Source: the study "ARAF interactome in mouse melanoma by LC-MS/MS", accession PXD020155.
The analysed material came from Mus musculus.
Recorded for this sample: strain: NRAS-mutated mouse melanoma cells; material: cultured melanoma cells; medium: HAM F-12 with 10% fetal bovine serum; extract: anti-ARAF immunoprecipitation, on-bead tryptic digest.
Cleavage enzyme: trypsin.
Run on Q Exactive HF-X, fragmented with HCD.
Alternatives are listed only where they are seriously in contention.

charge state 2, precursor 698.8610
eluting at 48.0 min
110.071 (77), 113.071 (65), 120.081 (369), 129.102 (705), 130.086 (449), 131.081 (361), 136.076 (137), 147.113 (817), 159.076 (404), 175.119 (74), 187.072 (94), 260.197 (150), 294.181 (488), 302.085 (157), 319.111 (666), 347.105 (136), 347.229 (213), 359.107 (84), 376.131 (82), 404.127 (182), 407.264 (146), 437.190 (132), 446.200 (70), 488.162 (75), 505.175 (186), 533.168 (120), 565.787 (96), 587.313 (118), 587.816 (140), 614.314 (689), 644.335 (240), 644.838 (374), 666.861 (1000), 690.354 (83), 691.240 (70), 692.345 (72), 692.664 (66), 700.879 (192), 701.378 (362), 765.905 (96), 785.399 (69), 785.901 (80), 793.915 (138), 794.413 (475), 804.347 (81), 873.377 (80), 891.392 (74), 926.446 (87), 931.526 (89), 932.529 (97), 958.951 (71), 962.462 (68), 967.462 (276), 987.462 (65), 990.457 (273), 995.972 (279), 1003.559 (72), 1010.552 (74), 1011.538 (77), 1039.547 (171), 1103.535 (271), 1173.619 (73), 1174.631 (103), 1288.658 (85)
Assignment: REEIM(+15.99)ESVLFK [firm, 99%]
Molecular formula: C61H101N15O20S
Calculated monoisotopic mass: 1395.7068 Da
Mass error: +0.5 ppm
Explained intensity: 40%
Cleavages seen: 5 of 10
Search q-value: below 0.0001
Protein match: Ataxin-2 (Atxn2, O70305)
Location: 291-301
Measured neutral mass: 1395.707 Da
Assigned peaks:
mz,ion
666.861,precursor-CH4SO++
147.113,y1
129.102,y1-H2O
294.181,y2
130.086,y1-NH3
120.081,immonium F
990.457,b8
1103.535,b9
1039.547,b9-CH4SO
407.264,y3
437.190,b7-H2O++
690.354,precursor-NH3++
804.347,b6
873.377,b7-H2O
891.392,b7
446.200,b7++
962.462,a8